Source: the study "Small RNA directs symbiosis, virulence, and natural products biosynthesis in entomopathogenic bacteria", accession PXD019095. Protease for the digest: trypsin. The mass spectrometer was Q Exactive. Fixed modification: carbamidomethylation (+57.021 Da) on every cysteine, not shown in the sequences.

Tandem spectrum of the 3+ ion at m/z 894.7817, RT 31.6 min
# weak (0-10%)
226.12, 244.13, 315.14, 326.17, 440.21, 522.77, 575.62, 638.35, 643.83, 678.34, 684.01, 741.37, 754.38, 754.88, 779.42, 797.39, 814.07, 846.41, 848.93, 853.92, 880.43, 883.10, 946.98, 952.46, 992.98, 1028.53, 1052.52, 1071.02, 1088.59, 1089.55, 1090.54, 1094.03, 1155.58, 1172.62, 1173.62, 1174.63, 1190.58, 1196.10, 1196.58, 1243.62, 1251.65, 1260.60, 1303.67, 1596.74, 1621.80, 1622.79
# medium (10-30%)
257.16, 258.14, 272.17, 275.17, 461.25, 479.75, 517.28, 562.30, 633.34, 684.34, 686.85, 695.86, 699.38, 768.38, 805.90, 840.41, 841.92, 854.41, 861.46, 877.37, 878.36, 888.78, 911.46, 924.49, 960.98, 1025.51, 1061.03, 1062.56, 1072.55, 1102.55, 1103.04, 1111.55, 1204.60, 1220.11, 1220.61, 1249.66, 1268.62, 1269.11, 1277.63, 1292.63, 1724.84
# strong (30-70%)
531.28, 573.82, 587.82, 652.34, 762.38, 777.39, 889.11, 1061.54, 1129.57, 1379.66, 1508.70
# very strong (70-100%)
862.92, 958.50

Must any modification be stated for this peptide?
No, nothing to report.

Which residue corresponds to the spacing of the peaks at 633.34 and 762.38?
Gap of 129.04 observed, consistent with residue mass 129.04 for glutamate (E).

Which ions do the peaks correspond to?
226.12: b2-H2O
244.13: b2
257.16: y2-H2O
258.14: y2-NH3
275.17: y2
315.14: int(WQ)
326.17: int(PVE)
440.21: int(NPVE)
461.25: y3
479.75: y8(2+)
522.77: b9-NH3(2+)
531.28: b9(2+)
562.30: y4
587.82: b10(2+)
633.34: y5
643.83: b11-NH3(2+)
652.34: b11(2+)
684.34: int(PVEATW)
686.85: b12-H2O(2+)
695.86: b12(2+)
699.38: b6
762.38: y6
768.38: b13-H2O(2+)
777.39: b13(2+)
797.39: b14-NH3(2+)
805.90: b14(2+)
853.92: b15-H2O(2+)
854.41: b15-NH3(2+)
861.46: y7
862.92: b15(2+)
888.78: parent-H2O(3+)
889.11: parent-NH3(3+)
911.46: b16(2+)
924.49: b8
952.46: b17-NH3(2+)
958.50: y8
960.98: b17(2+)
1025.51: b18(2+)
1052.52: b19-NH3(2+)
1061.03: b19(2+)
1061.54: b19(2+) M+1
1072.55: y9
1102.55: b20-H2O(2+)
1103.04: b20-NH3(2+)
1111.55: b20(2+)
1129.57: y10
1155.58: y20(2+)
1174.63: b10
1220.11: y21(2+)
1220.61: y21(2+) M+1
1268.62: b22(2+)
1269.11: y22-NH3(2+)
1277.63: y22(2+)
1292.63: y11
1303.67: b11
1379.66: y12
1508.70: y13
1621.80: y14
1622.79: y14 M+1
1724.84: b15

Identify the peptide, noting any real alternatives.
KDEGLRPQHIESYGNPVEATWQK (very high)